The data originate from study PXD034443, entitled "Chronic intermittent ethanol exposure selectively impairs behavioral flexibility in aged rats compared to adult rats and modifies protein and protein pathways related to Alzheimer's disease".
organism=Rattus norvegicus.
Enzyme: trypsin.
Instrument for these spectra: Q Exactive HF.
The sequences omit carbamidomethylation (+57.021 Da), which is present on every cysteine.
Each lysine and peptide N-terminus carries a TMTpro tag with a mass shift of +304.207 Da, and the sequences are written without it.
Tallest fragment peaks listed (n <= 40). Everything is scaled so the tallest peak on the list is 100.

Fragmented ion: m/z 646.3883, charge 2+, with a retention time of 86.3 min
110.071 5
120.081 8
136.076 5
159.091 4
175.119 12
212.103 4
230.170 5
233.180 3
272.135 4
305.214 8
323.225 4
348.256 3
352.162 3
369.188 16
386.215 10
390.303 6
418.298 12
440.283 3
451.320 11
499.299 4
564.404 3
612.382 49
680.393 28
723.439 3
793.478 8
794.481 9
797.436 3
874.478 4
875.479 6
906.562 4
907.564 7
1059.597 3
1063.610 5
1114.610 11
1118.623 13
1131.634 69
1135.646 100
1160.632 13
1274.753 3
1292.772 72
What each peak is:
  175.119 y1
  386.215 y3
  499.299 y4
  612.382 y5
  874.478 y7
  418.298 b1
  680.393 b3
  793.478 b4
  906.562 b5
  272.135 y2-NH3
  369.188 y3-NH3
  390.303 a1
  120.081 imm. F
  305.214 intact tag
Sequences that fit:
1. IFDLLPNR, probability 0.99
Calculated monoisotopic mass: 1290.7621 Da
Mass error: -0.0 ppm
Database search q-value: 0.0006
Taxon: Rattus norvegicus